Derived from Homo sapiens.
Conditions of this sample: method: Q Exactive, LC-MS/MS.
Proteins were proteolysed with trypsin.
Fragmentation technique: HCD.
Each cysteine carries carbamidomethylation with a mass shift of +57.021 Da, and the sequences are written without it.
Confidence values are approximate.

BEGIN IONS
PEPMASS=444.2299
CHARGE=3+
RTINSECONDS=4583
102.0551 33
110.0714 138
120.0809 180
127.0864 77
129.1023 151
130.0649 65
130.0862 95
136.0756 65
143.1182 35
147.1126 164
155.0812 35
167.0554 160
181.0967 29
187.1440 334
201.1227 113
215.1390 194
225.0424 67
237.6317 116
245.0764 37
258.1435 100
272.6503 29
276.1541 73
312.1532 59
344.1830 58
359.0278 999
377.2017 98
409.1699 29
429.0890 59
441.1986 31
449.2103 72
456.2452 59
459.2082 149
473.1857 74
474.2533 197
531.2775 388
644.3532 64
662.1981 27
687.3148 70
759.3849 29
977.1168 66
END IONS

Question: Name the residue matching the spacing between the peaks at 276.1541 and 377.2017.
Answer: A residue mass of 101.0477, that of threonine (T), matches the observed gap of 101.0476.

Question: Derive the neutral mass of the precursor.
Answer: The expression (m/z − 1.00728) × 3 evaluates to 1329.668 Da.

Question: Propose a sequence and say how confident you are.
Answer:
  TLEDIDLGPTEK	very strong

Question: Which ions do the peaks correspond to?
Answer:
ion	m/z
imm. E	102.06
internal GP-CO	127.09
y1-H2O	129.10
y1-NH3	130.09
y1	147.11
internal GP	155.08
a2	187.14
b2	215.14
y4^2	237.63
internal ED	245.08
y2-H2O	258.14
y2	276.15
b3	344.18
y3	377.20
b4-H2O	441.20
y4-H2O	456.25
b4	459.21
internal EDID	473.19
y4	474.25
y5	531.28
y6	644.35
b6	687.31
y7	759.38

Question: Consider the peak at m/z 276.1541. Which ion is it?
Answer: m/z 276.1541 is y2: the last 2 residues (EK), charge 1+.

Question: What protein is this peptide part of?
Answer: Citramalyl-CoA lyase, mitochondrial (CLYBL, Q8N0X4), residues 93 to 104.